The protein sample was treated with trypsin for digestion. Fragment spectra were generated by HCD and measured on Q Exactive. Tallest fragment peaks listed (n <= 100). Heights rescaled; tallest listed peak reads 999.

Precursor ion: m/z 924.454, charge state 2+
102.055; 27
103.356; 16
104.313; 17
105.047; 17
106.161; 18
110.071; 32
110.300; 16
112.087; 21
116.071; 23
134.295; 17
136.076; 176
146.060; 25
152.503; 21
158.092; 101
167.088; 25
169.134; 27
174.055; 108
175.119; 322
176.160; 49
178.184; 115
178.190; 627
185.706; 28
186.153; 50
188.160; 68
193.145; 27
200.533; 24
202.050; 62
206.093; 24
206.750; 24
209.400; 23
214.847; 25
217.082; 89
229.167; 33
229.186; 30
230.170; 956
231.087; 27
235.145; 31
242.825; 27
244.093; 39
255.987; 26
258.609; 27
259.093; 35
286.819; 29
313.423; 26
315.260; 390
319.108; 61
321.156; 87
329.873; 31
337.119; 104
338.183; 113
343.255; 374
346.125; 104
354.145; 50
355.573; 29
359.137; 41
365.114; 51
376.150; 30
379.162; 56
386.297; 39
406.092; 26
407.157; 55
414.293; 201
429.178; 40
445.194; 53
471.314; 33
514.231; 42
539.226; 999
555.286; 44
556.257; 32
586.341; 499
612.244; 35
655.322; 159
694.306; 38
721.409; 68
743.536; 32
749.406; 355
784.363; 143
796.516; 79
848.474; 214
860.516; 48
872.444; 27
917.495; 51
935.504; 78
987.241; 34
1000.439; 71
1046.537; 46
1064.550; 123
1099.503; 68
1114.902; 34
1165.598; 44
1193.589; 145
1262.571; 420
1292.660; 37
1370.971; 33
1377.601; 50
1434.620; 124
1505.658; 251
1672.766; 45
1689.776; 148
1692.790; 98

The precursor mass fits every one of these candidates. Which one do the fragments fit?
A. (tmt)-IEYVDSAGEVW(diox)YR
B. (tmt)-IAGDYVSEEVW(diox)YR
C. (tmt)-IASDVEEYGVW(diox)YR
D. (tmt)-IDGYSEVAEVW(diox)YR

B fits best. Series b and y, matched ions: 10 for A, 21 for B, 10 for C and 10 for D.

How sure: 0.90
Fragment annotation:
* 102.055 = imm E
* 112.087 = imm R-NH3
* 136.076 = imm Y
* 158.092 = y1-NH3+
* 175.119 = y1+
* 217.082 = int(SE)
* 230.170 = cleaved tag
* 244.093 = int(AGD)
* 259.093 = int(EE)
* 315.260 = a1+
* 321.156 = y2-NH3+
* 338.183 = y2+
* 343.255 = b1+
* 346.125 = int(SEE)
* 386.297 = a2+
* 407.157 = int(AGDY)
* 414.293 = b2+
* 445.194 = int(VSEE)
* 471.314 = b3+
* 539.226 = y3-NH3+
* 556.257 = y3+
* 586.341 = b4+
* 655.322 = y4+
* 721.409 = a5+
* 749.406 = b5+
* 784.363 = y5+
* 848.474 = b6+
* 917.495 = b7-H2O+
* 935.504 = b7+
* 1000.439 = y7+
* 1046.537 = b8-H2O+
* 1064.550 = b8+
* 1099.503 = y8+
* 1165.598 = a9+
* 1193.589 = b9+
* 1262.571 = y9+
* 1292.660 = b10+
* 1377.601 = y10+
* 1434.620 = y11+
* 1505.658 = y12+